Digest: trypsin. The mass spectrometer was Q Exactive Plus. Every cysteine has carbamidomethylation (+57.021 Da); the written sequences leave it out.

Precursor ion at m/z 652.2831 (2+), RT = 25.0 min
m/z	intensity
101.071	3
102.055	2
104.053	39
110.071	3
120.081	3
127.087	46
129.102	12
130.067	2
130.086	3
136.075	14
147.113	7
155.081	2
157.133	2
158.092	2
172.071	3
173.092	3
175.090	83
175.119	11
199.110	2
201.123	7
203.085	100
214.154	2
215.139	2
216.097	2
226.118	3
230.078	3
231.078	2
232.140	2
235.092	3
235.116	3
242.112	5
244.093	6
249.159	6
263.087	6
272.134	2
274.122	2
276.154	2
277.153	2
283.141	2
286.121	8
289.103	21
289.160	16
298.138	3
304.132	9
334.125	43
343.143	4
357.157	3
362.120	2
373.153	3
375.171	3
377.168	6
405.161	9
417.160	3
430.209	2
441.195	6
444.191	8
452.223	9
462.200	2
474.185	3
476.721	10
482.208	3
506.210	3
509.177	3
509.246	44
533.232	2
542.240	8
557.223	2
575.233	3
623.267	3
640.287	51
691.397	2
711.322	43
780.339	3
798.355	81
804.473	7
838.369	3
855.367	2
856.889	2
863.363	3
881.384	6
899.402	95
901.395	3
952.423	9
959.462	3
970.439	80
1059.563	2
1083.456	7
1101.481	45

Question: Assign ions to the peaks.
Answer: 175.119: y(1), 232.140: y(2), 289.160: y(3), 452.223: y(4), 509.246: y(5), 640.287: y(6), 711.322: y(7), 798.355: y(8), 899.402: y(9), 970.439: y(10), 1101.481: y(11), 203.085: b(2), 334.125: b(3), 405.161: b(4), 506.210: b(5), 158.092: y(1)-NH3, 272.134: y(3)-NH3, 780.339: y(8)-H2O, 881.384: y(9)-H2O, 441.195: y(9)-H2O++, 952.423: y(10)-H2O, 476.721: y(10)-H2O++, 542.240: y(11)-H2O++, 575.233: b(6)-H2O, 175.090: a(2), 377.168: a(4), 155.081: internal AT-H2O, 173.092: internal AT, 235.092: internal MM-CO, 263.087: internal MM, 286.121: internal MAT-H2O, 304.132: internal MAT, 104.053: Imm-M, 136.075: Imm-Y

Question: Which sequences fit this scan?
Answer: AMMATSAMGYGGR
Conf.: 99%